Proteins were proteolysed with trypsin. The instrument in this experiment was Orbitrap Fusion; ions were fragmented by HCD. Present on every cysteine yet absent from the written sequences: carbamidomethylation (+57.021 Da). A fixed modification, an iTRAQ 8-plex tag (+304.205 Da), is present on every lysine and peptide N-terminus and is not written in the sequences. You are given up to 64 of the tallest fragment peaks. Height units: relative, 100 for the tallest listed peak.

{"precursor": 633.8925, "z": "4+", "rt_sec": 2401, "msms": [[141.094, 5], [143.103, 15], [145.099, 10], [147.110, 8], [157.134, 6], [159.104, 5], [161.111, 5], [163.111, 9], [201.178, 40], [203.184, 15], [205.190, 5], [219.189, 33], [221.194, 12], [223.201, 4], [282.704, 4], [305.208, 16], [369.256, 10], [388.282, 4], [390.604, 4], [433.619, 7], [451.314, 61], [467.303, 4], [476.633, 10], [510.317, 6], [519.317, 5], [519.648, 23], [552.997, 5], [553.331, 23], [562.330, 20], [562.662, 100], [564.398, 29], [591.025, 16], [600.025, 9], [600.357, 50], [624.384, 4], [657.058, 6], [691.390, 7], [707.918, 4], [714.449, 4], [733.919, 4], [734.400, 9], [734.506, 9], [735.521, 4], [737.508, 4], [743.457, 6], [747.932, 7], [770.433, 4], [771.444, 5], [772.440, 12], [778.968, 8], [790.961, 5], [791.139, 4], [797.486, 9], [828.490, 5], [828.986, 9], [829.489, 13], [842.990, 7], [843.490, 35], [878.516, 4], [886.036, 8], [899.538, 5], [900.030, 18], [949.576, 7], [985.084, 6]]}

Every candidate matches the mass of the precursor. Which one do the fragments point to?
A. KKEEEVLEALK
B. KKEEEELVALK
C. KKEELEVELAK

It's B: KKEEEELVALK. The counts of b and y ions that match are 14 for A, 18 for B and 8 for C.

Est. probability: 99%
Peak assignments:
451.314,y1
564.398,y2
282.704,y2^2
734.506,y4
737.508,b1
369.256,b1^2
390.604,b2^3
433.619,b3^3
714.449,b4^2
476.633,b4^3
778.968,b5^2
519.648,b5^3
843.490,b6^2
562.662,b6^3
900.030,b7^2
600.357,b7^3
985.084,b9^2
657.058,b9^3
691.390,internal KEE
305.208,tag ion